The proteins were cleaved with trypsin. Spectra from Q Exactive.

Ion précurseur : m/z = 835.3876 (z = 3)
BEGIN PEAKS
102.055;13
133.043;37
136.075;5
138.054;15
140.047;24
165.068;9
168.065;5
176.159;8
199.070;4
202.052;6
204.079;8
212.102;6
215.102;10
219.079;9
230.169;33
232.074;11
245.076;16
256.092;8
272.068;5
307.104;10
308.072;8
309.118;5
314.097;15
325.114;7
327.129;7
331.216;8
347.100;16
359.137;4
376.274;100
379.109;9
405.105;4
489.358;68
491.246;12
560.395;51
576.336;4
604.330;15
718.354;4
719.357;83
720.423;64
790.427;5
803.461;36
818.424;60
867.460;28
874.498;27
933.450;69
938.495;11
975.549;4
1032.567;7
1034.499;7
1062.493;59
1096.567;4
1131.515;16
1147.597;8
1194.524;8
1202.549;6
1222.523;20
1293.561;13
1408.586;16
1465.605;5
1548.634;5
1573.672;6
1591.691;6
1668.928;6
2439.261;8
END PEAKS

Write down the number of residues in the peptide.
18 residues in total.

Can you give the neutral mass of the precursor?
2503.141 Da; that is (m/z − 1.00728) times 3.

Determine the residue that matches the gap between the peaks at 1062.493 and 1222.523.
Gap of 160.030 observed, consistent with residue mass 160.031 for cysteine (C) with carbamidomethylation.

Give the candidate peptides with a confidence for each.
{"(+229.16)-TC(+57.02)LDVDEC(+57.02)ADGTAM(+15.99)C(+57.02)ALK(+229.16)": 0.99}

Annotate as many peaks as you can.
y1 at 376.274, b4 at 719.357, b6 at 933.450, y2 at 489.358, y4 at 720.423, b5 at 818.424, b7 at 1062.493, y3 at 560.395, imm. C(cam) at 133.043, y5-CH4SO at 803.461, whole tag at 230.169, y5 at 867.460, y6-CH4SO at 874.498, b8 at 1222.523, internal DE at 245.076, internal C(+57.02)AD at 347.100, b10 at 1408.586, b3 at 604.330, b9 at 1293.561, imm. E at 102.055, b2 at 491.246, internal C(+57.02)A at 232.074, y6 at 938.495, internal DV at 215.102, internal AM(+15.99) at 219.079, internal AM(+15.99)C(+57.02) at 379.109, internal C(+57.02)A-CO at 204.079, y9-CH4SO at 1147.597, b1 at 331.216, internal M(+15.99)C(+57.02) at 308.072, a8 at 1194.524, y8-CH4SO at 1032.567, a7 at 1034.499, b11 at 1465.605, b12-H2O at 1548.634, a5 at 790.427, y7-CH4SO at 975.549, y8 at 1096.567, a3 at 576.336, internal DEC(+57.02) at 405.105

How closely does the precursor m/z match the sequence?
From the calculated m/z, 835.3896, an error of -2.4 ppm follows.

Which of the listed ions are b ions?
b1, b2, b3, b4, b5, b6, b7, b8, b9, b10 and b11.

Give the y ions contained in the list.
y1, y2, y3, y4, y5, y6 and y8.

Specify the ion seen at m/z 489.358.
That peak, m/z 489.358, is y2: the last 2 residues (LK), charge 1+.